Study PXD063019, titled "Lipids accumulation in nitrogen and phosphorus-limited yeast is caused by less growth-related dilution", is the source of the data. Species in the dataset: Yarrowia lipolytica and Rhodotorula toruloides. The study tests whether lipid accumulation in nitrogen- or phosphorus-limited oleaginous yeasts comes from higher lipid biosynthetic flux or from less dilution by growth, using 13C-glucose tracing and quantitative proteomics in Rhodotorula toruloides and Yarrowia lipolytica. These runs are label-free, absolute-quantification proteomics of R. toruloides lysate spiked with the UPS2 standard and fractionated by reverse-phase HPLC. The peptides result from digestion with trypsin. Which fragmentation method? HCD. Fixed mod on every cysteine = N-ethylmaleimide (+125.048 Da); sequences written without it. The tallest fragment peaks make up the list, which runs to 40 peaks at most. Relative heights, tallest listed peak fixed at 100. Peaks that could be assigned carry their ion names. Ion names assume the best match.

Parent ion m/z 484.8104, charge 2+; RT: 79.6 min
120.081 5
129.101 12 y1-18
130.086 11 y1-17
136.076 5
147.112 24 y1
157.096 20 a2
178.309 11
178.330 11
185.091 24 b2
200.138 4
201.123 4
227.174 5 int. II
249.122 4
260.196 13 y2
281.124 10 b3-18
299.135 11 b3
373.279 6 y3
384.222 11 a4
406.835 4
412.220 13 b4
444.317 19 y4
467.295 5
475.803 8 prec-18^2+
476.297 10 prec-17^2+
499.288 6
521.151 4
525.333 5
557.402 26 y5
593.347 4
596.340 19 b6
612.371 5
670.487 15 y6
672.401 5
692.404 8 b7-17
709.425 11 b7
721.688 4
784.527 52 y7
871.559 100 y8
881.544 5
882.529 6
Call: PSNIIALIK [high]
Chemical formula: C45H81N11O12; Precursor error: -0.4 ppm; Intensity explained: 81%; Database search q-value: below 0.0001; Observed mass: 967.606 Da; Order taken from the database: none